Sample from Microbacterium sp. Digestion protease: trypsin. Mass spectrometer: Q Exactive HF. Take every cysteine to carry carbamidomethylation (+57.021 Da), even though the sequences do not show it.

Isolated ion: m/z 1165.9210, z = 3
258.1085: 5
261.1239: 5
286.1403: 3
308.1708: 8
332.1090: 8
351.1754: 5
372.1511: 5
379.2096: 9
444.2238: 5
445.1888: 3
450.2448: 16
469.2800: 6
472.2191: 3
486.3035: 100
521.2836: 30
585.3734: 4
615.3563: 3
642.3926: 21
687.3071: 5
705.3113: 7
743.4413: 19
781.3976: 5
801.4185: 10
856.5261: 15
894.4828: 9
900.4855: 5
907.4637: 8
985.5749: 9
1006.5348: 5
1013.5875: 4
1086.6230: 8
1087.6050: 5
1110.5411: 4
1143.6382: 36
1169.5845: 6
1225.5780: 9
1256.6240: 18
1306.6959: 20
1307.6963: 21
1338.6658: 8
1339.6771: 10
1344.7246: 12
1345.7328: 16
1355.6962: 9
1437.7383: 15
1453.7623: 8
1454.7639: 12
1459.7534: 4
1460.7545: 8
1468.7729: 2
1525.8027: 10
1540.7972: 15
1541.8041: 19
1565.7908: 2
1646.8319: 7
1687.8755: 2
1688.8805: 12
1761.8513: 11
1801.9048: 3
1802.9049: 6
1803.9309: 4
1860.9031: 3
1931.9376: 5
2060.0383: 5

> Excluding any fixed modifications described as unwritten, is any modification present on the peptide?
No modification to report.

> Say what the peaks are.
486.3035: y4 | 585.3734: y5 +V | 642.3926: y6 +G | 743.4413: y7 +T | 856.5261: y8 +L | 985.5749: y9 +E | 1086.6230: y10 +T | 1143.6382: y11 +G | 1306.6959: y12 +Y | 1453.7623: y13 +F | 1540.7972: y14 +S | 1687.8755: y15 +F | 1801.9048: y16 +N | 308.1708: b3 +AVH | 379.2096: b4 +A | 450.2448: b5 +A | 521.2836: b6 +A | 781.3976: b8 +PY | 894.4828: b9 +L | 1225.5780: b12 +TDD | 1338.6658: b13 +L | 1437.7383: b14 +V | 1565.7908: b15 +Q | 469.2800: y4-NH3 | 258.1085: internal-QE | 261.1239: internal-PY | 332.1090: internal-TDD | 351.1754: internal-HAAA | 372.1511: internal-QEN | 705.3113: internal-PYLTDD | 1307.6963: y12 13C | 1339.6771: b13 13C | 1454.7639: y13 13C | 1541.8041: y14 13C

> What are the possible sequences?
AVHAAAPYLTDDLVQENFSFYGTELTGVPTIR
Reliability: 99%
Likely also present: LANDTEYGLVSYVFTENLQR, 2+, precursor 1166.58. Ions: 907.4637: y7 | 1006.5348: y8 | 1256.6240: y10 | 1355.6962: y11 | 1468.7729: y12 | 1525.8027: y13